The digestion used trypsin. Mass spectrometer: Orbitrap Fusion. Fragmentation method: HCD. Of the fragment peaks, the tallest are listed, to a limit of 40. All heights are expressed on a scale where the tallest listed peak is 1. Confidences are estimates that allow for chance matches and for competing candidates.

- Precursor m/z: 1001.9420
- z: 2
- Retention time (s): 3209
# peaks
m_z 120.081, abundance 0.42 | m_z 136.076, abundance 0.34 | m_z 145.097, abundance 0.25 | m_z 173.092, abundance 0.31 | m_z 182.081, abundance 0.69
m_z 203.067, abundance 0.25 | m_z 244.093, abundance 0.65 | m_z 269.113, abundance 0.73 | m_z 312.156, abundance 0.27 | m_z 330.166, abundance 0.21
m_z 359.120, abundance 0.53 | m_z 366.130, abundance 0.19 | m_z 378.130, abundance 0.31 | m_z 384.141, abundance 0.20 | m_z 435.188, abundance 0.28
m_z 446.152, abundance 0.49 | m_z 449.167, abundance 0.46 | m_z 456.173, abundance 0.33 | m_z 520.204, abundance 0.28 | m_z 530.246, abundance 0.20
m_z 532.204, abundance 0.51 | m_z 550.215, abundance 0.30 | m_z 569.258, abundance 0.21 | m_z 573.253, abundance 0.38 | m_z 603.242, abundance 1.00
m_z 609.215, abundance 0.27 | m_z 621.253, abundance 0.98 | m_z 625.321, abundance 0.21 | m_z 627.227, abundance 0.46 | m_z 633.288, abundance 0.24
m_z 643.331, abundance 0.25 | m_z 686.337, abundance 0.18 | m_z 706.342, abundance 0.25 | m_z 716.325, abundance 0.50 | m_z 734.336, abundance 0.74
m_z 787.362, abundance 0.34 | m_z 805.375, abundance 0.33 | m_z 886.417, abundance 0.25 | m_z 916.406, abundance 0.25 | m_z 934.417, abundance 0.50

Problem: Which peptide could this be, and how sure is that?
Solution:
* TAFDDAIAELDTLNEDSY, 99%

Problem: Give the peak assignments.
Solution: imm F (120.081); imm Y (136.076); a2 (145.097); b2 (173.092); y1 (182.081); internal DS (203.067); internal NE (244.093); y2 (269.113); internal LDT-H2O (312.156); internal LDT (330.166); internal NED (359.120); y3-H2O (366.130); internal FDD (378.130); y3 (384.141); b4 (435.188); internal NEDS (446.152); internal AFDD (449.167); b5-H2O (532.204); b5 (550.215); b6-H2O (603.242); y5-H2O (609.215); b6 (621.253); y5 (627.227); a7 (706.342); b7-H2O (716.325); b7 (734.336); b8-H2O (787.362); b8 (805.375); b9-H2O (916.406); b9 (934.417)